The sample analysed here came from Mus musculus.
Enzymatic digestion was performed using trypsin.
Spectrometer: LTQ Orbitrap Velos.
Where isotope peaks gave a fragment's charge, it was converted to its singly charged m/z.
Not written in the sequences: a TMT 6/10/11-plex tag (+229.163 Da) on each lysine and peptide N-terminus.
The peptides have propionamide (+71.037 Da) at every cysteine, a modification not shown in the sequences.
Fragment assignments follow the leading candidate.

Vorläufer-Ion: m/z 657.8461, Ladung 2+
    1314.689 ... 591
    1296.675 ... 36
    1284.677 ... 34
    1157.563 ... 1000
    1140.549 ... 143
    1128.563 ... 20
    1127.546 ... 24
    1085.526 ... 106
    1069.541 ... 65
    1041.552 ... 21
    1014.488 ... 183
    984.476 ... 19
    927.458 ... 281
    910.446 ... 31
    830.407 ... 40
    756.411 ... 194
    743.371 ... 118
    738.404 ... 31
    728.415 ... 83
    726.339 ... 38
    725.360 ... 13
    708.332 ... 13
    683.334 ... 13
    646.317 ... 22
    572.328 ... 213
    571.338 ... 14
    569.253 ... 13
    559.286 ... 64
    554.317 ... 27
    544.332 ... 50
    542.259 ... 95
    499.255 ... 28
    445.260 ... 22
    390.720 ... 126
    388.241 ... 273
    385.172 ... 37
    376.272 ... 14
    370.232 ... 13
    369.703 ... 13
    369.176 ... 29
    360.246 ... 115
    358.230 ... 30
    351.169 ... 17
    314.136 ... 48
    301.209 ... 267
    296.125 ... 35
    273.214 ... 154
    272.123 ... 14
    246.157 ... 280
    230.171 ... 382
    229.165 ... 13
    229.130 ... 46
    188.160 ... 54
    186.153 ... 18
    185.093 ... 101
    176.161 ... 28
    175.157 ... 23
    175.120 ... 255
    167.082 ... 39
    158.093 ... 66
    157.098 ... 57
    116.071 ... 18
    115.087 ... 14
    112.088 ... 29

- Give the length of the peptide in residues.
  Its length is 11 residues.

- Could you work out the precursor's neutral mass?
  The calculation (m/z − 1.00728) × 2 returns 1313.678 Da.

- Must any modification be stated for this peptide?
  None.

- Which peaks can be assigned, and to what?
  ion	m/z
y1	175.12
y2	246.16
y5	559.29
y6	646.32
y7	743.37
y8	830.41
y9	927.46
y10	1014.49
b1	301.21
b2	388.24
b4	572.33
b6	756.41
b9	1069.54
y1-NH3	158.09
y2-NH3	229.13
y5-NH3	542.26
y7-H2O	725.36
y7-NH3	726.34
b2-H2O	370.23
b4-H2O	554.32
b6-H2O	738.40
a1	273.21
a2	360.25
a4	544.33
a6	728.42
a9	1041.55
prec	1314.69
SP-CO internal	157.10
SP-H2O internal	167.08
SP internal	185.09
SPS internal	272.12
PSE-H2O internal	296.13
PSE internal	314.14
SPSP internal	369.18
PSEA internal	385.17
Imm-R-NH3	112.09
intact tag	230.17

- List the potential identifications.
  #1 ASPSPSPSEAR | almost certain, 99%

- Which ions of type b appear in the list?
  b1, b2, b4, b6 and b9.

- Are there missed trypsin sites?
  None present.

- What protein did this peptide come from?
  Proline-rich transmembrane protein 2 (Prrt2, E9PUL5), residues 97 to 107.